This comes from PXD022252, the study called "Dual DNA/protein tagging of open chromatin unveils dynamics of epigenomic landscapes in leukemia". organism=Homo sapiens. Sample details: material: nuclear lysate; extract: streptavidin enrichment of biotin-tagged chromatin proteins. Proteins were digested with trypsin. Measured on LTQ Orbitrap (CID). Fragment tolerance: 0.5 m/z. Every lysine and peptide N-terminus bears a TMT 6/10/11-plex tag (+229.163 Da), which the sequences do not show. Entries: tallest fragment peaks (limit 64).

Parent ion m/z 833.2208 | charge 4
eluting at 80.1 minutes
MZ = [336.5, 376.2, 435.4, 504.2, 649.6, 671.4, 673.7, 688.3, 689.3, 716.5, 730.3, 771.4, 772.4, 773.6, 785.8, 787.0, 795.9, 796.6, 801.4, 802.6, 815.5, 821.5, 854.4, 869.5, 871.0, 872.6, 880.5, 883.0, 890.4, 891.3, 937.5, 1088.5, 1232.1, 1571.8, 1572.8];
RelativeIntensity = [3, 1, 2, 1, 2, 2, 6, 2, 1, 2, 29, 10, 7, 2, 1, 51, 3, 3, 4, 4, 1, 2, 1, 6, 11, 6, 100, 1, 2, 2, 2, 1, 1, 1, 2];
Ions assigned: 336.5 y4(2+), 869.5 y6 +PT, 435.4 y6(2+), 649.6 y10(2+), 795.9 y13(2+) +PPV, 771.4 b5, 730.3 b12(2+)
Candidate sequences:
- LAEEVPPPPEGLIPAPPVPETTPTPPTK (prob. 0.90)
Modifications: only the fixed ones
Calculated mass: 3328.8576 Da
Precursor mass error: -1.0 ppm
Matched intensity: 20%
Bonds covered: 6 of 27
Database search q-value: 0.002
From protein: Protein CASC3 (CASC3, O15234)